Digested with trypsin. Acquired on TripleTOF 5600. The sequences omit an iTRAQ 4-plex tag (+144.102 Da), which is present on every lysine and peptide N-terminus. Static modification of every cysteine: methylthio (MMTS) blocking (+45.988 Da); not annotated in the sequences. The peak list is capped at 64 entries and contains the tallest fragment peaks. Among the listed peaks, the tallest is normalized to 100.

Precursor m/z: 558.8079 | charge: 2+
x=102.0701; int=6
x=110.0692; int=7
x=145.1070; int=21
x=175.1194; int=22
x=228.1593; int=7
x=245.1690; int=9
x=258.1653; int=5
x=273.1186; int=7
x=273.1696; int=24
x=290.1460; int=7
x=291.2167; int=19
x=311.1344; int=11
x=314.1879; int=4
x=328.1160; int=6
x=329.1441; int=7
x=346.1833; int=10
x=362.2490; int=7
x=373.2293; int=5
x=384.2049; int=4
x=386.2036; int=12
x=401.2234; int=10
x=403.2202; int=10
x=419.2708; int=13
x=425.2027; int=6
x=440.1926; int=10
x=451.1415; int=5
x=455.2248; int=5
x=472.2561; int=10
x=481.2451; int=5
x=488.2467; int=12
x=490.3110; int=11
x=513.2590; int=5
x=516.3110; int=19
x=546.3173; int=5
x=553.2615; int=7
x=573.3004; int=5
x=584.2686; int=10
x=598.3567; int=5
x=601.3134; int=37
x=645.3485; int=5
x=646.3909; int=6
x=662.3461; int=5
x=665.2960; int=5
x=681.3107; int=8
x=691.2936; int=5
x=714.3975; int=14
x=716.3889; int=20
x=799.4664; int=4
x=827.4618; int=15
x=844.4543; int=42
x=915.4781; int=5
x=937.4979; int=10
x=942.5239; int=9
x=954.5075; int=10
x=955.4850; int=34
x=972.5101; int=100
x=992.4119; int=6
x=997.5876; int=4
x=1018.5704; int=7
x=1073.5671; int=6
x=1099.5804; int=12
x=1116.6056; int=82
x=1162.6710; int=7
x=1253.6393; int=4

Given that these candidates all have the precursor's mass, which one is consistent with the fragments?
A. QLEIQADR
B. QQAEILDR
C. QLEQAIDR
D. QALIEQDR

Which one? B, QQAEILDR. Count the b and y ions that match: 5 for A, 12 for B, 6 for C and 5 for D.

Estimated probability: 0.99
Assigned peaks: 175.1194 is y1 | 245.1690 is a1 | 273.1186 is y2-17 | 273.1696 is b1 | 290.1460 is y2 | 311.1344 is internal-QAE-18 | 329.1441 is internal-QAE | 373.2293 is a2 | 384.2049 is b2-17 | 386.2036 is y3-17 | 401.2234 is b2 | 472.2561 is b3 | 516.3110 is y4 | 584.2686 is b4-17 | 601.3134 is b4 | 645.3485 is y5 | 714.3975 is b5 | 716.3889 is y6 | 827.4618 is b6 | 844.4543 is y7 | 1116.6056 is prec